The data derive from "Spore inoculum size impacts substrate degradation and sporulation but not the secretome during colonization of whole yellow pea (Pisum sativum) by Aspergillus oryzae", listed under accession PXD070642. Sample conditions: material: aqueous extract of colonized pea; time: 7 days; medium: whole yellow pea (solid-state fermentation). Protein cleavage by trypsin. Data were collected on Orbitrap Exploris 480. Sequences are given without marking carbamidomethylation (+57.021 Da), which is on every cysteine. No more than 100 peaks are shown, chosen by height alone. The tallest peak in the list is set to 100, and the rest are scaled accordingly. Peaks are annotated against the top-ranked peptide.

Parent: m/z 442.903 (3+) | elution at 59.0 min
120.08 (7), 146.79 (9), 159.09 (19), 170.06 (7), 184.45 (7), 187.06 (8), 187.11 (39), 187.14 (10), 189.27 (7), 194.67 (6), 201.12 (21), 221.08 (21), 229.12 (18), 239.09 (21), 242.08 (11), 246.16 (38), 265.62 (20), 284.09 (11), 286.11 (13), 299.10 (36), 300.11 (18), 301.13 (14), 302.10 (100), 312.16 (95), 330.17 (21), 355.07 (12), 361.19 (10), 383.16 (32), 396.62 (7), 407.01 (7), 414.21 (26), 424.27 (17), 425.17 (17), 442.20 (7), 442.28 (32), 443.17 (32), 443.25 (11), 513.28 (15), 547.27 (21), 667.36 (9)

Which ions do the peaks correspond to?
246.16 is y2 | 414.21 is b3 | 547.27 is y4 | 265.62 is y4-NH3(2+) | 159.09 is immonium W | 513.28 is b4 | 301.13 is b2 | 361.19 is y3 | 667.36 is b6

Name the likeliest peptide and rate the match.
YHLVPGLWDAR [0.99]